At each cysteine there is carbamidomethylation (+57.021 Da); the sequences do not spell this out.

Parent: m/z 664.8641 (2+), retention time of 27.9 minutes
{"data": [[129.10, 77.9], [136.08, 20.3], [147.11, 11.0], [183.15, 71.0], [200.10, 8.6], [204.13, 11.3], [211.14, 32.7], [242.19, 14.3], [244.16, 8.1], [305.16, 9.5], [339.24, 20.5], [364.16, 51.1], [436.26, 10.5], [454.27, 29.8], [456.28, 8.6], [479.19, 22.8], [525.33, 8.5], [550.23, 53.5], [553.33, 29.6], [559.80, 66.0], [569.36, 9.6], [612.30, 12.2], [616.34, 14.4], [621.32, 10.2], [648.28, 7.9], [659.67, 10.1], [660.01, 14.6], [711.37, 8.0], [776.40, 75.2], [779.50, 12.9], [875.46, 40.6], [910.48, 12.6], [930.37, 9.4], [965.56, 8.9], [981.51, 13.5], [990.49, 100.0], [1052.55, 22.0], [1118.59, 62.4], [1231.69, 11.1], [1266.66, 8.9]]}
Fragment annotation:
147.11 → y1
204.13 → y2
364.16 → y3
479.19 → y4
550.23 → y5
776.40 → y7
875.46 → y8
990.49 → y9
1118.59 → y10
559.80 → y10++
616.34 → y11++
211.14 → b2
339.24 → b3
454.27 → b4
553.33 → b5
779.50 → b7
965.56 → b9
129.10 → y1-H2O
436.26 → b4-H2O
183.15 → a2
242.19 → internal LK
456.28 → internal LKDV
Likeliest peptide: PLKDVIIADCGK
P(correct): 0.99
Precursor mass error: -2.5 ppm; Bond coverage: 10 of 11; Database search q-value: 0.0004; From protein: Peptidyl-prolyl cis-trans isomerase B (PPIB, P23284); Position in protein: 193-204; Species: Homo sapiens; Measured neutral mass: 1327.714 Da

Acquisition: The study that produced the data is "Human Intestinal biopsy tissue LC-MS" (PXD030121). The material is from Homo sapiens. The sample: material: colon biopsy tissue; clinical group: severe ulcerative colitis; treatment: none (no infliximab history). Protease used: trypsin. These are HCD spectra acquired on Orbitrap Exploris 480.